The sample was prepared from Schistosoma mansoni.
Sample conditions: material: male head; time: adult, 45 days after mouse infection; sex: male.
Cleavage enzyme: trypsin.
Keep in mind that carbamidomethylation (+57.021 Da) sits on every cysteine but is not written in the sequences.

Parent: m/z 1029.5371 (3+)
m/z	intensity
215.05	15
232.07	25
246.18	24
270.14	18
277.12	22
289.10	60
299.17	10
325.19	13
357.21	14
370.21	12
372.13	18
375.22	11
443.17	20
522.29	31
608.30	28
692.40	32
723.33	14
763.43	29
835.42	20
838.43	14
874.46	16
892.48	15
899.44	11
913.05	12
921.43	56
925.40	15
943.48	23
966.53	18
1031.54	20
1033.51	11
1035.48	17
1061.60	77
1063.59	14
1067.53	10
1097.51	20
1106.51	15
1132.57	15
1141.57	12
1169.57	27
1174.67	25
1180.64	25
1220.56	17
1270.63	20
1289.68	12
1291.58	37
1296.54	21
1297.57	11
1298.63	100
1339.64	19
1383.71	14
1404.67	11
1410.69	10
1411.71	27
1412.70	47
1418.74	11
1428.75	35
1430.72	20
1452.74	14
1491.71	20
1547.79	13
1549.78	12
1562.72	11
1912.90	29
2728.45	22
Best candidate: ACGATIVNRPEEIKEEDIGIQAGLFEVK [99%]
PTMs: only the fixed ones
Monoisotopic mass: 3085.5754 Da
Bonds covered: 16 of 27
From protein: T-complex protein 1 subunit gamma (A0A3Q0KEY1)
Position in protein: 330-357
Species: Schistosoma mansoni
Order not fixed by the main ion series: A1-C2, A4-R9, P10-E11, G19-Q21, G23-L24, V27-K28
Assignments:
mz,ion
246.18,y2+ +VK
375.22,y3+ +E
522.29,y4+ +F
692.40,y6+ +GL
763.43,y7+ +A
1061.60,y10+ +GIQ
1174.67,y11+ +I
1418.74,y13+ +ED
1547.79,y14+ +E
838.43,y15++ +K
232.07,b2+ +AC
289.10,b3+ +G
943.48,b9+
1169.57,b11+ +PE
1298.63,b12+ +E
1411.71,b13+ +I
899.44,b16++ +KEE
1912.90,b17+ +D
357.21,y3-H2O+
874.46,y8-NH3+
443.17,b5-H2O+
1033.51,b19-NH3++
1412.70,b26-NH3++
1141.57,a11+
1383.71,a13+
277.12,FE internal
299.17,GIQ internal
370.21,GIQA internal